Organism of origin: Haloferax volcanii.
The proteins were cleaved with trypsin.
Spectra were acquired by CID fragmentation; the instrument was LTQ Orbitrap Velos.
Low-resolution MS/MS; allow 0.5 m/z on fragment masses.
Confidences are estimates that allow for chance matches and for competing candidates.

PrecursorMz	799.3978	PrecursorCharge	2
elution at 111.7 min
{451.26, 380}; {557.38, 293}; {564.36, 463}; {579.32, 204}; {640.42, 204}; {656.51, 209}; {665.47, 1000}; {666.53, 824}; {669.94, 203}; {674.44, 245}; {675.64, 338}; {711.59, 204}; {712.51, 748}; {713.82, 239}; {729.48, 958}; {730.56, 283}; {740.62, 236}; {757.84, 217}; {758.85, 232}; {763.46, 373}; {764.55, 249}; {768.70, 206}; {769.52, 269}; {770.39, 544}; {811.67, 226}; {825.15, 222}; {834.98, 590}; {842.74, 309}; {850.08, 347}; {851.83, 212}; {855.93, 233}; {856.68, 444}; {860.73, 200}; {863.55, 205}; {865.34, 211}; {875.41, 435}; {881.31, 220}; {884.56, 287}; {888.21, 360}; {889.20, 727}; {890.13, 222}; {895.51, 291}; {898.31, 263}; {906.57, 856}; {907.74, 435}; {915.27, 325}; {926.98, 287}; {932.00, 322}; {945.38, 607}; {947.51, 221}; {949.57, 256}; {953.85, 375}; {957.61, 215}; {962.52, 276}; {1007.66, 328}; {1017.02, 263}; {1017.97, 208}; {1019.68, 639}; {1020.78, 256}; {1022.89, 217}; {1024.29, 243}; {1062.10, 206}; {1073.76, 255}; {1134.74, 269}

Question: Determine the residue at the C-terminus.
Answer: Arginine, i.e. R.

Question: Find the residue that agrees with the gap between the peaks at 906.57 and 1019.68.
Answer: The two peaks differ by 113.11; this matches leucine or isoleucine (L/I), residue mass 113.08.

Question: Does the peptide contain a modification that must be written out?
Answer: Yes; oxidation on M12.

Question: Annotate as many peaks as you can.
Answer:
451.26: y3
564.36: y4
665.47: y5
906.57: y7
1019.68: y8
1134.74: y9
675.64: y11++
579.32: b5
674.44: b6-H2O
907.74: y7 isotope
1020.78: y8 isotope

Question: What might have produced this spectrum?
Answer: TFNTDLLQTLEM(+15.99)R (confidence 99%)

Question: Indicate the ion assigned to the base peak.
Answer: You are looking at y5 at m/z 665.47, which corresponds to the last 5 residues (TLEMR), charge 1+.

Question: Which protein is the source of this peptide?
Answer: succinate dehydrogenase (JK351_05205, A0A8T5CNG6), residues 531 to 543 (other genes whose proteins hold it: 1).

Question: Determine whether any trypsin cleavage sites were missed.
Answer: None were missed.

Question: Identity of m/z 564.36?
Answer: Peak at m/z 564.36, assigned y4: the last 4 residues (LEMR), charge 1+.